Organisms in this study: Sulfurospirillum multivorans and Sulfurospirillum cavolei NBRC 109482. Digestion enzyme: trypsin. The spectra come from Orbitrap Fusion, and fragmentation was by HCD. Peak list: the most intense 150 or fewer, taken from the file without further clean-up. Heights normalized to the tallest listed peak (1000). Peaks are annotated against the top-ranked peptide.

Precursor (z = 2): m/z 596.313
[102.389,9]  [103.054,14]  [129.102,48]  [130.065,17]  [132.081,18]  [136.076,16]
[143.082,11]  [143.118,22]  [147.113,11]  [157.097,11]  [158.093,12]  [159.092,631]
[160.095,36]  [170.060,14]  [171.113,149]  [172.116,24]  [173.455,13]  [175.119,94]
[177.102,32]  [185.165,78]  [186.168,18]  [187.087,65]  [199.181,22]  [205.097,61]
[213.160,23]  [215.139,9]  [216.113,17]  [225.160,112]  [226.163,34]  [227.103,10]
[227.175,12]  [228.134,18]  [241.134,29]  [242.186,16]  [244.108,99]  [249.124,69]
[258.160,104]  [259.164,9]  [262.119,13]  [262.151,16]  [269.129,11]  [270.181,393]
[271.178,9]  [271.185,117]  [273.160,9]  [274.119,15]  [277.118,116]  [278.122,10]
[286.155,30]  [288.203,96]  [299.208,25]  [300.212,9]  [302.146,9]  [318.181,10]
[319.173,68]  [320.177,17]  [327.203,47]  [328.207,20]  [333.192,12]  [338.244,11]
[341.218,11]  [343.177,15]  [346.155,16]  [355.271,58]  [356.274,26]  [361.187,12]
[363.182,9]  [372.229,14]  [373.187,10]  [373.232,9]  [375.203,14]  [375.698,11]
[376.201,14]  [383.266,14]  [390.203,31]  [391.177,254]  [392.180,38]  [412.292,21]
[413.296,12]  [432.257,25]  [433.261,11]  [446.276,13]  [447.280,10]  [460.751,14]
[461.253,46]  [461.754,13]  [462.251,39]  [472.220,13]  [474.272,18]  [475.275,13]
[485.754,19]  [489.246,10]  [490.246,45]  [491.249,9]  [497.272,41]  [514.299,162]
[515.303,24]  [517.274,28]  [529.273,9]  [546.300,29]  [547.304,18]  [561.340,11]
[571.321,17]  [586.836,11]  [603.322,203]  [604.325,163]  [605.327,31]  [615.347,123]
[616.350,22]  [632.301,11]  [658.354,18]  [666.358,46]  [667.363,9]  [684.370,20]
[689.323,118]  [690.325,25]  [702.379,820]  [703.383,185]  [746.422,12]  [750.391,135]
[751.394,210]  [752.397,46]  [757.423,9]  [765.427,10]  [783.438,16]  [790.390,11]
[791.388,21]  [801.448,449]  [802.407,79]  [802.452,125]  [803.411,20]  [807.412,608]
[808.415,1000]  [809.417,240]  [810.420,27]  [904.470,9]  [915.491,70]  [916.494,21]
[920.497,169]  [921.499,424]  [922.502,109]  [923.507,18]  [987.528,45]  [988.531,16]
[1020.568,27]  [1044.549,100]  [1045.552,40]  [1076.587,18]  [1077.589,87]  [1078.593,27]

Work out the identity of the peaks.
y1 +R (175.12); y2 +L (288.20); y4 +PE (514.30); y5 +T (615.35); y6 +S (702.38); y7 +V (801.45); y8 +W (987.53); y9 +G (1044.55); b2 +FG (205.10); b3 +W (391.18); b4 +V (490.25); y1-NH3 (158.09); y2-NH3 (271.18); y4-NH3 (497.27); y6-H2O (684.37); y6-NH3²⁺ (343.18); y7-H2O (783.44); y8-NH3²⁺ (485.75); b2-H2O (187.09); a2 (177.10); a3 (363.18); a4 (462.25); int WVS (373.19); Imm-W (159.09); Imm-W iso1 (160.10); b3 iso1 (392.18); b4 iso1 (491.25); y4 iso1 (515.30); y5 iso1 (616.35); y6 iso1 (703.38); y7 iso1 (802.45); y8 iso1 (988.53); y9 iso1 (1045.55)

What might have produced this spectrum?
#1 FGWVSTPELR, probability 0.99
Probable co-eluting peptide: LGVIGFGNIGSR/2 at m/z 595.34, with b2 (171.11); y2 (262.15); b3 (270.18); y3 (319.17); b4 (383.27); y4 (432.26); y5 (546.30); y6 (603.32); y7 (750.39); y8 (807.41); y9 (920.50); y11 (1076.59)